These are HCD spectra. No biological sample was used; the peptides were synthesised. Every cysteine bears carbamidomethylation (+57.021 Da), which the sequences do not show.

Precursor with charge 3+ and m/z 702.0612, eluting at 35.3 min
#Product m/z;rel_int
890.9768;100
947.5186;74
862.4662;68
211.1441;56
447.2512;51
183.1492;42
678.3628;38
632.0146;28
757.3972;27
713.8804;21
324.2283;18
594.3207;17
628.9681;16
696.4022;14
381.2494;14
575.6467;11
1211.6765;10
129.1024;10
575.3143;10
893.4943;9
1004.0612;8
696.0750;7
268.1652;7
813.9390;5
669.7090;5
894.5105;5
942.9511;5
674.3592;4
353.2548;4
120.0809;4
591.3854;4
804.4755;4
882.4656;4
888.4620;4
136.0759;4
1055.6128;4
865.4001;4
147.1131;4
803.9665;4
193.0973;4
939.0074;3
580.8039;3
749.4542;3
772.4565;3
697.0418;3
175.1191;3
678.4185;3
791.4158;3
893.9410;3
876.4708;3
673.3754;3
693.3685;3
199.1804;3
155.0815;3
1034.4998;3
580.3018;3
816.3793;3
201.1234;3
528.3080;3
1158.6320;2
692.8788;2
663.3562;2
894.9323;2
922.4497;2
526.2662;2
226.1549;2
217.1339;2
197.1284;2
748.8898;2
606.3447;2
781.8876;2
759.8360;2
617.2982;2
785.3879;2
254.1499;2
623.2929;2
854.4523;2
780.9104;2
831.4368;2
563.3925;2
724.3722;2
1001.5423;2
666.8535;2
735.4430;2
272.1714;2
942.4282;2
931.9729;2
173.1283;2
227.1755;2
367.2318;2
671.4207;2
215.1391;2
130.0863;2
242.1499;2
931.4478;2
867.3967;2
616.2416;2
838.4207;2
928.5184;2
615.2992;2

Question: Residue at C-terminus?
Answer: R, that is, arginine.

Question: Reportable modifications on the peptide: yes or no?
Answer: No, there is none to report.

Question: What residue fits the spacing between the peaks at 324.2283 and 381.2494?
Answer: The gap equals 57.0211 and corresponds to glycine (G), which has a residue mass of 57.0215.

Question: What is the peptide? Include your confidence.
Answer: PLLGPLSAPVHEPPSPRSPR - very strong

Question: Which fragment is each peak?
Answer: internal GP = 155.08 | internal LS-CO = 173.13 | y1 = 175.12 | a2 = 183.15 | internal PV = 197.13 | internal LL-CO = 199.18 | internal LS = 201.12 | b2 = 211.14 | internal LL = 227.18 | internal LGP = 268.17 | y2 = 272.17 | b3 = 324.23 | a4 = 353.25 | b4 = 381.25 | y8++ = 447.25 | a6 = 563.39 | y10++ = 580.30 | y10++ 13C = 580.80 | b6 = 591.39 | y17+++ = 594.32 | b12++ = 606.34 | y18+++ = 632.01 | y19+++ = 669.71 | y12++ = 678.36 | b7 = 678.42 | y13++ = 713.88 | y14-NH3++ = 748.89 | b8 = 749.45 | y14++ = 757.40 | y15++ = 813.94 | y16++ = 862.47 | y8-NH3 = 876.47 | y17-NH3++ = 882.47 | y17++ = 890.98 | y8 = 893.49 | y18-NH3++ = 939.01 | y18++ = 947.52 | y19++ = 1004.06 | b12 = 1211.68